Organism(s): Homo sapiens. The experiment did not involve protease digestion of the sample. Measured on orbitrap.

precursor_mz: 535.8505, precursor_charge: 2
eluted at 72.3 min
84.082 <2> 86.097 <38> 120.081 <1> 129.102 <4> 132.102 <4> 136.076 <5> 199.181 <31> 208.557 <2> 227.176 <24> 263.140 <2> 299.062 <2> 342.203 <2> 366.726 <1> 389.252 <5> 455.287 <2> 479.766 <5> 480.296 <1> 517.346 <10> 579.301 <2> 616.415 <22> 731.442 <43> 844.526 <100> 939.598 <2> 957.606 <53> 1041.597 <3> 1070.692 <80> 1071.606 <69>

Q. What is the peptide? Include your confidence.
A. {"ILLDVKTRL": "99%"}

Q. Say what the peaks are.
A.
mz,ion
844.526,y7+
1070.692,p+
957.606,y8+
731.442,y6+
86.097,imm L/I
199.181,a2+
227.176,b2+
616.415,y5+
517.346,y4+
389.252,y3+
132.102,y1+
939.598,b8+
455.287,b4+
84.082,imm K-NH3
342.203,LLD internal

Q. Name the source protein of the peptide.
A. Keratin, type I cytoskeletal 14 (KRT14, P02533), residues 400 to 408 (shared; other genes: 2).

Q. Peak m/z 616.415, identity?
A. That's y5+ at m/z 616.415, in other words the last 5 residues (VKTRL), charge 1+.

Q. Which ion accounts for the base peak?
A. m/z 844.526 is y7+: the last 7 residues (LDVKTRL), charge 1+.